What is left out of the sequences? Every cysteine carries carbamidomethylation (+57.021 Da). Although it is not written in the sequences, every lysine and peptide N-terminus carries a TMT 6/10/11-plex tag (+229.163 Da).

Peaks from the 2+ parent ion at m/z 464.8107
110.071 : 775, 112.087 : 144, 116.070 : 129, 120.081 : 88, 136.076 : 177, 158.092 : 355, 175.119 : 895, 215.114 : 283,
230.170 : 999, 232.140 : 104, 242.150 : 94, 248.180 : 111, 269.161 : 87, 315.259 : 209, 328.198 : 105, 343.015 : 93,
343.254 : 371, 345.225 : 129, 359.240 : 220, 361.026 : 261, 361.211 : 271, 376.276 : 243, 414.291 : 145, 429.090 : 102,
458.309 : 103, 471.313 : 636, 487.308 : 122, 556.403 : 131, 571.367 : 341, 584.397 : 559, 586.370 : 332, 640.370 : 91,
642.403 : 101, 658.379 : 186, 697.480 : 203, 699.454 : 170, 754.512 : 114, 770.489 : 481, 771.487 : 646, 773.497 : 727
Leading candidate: LAGLLGR, probability 50%; else LAGLIGR, probability 50%
The I/L forms fit the peaks equally well.
Neutral mass: 927.607 Da
Assignments for the leading candidate:
  175.12 y1
  232.14 y2
  345.23 y3
  458.31 y4
  586.37 y6
  343.25 b1
  414.29 b2
  471.31 b3
  584.40 b4
  697.48 b5
  158.09 y1-NH3
  215.11 y2-NH3
  328.20 y3-NH3
  315.26 a1
  556.40 a4
  242.15 AGL internal
  112.09 imm R-NH3
  230.17 cleaved tag

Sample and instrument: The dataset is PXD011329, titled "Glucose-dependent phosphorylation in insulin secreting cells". Species sampled: Rattus norvegicus. Enzyme: trypsin. Spectrometer: LTQ Orbitrap Elite.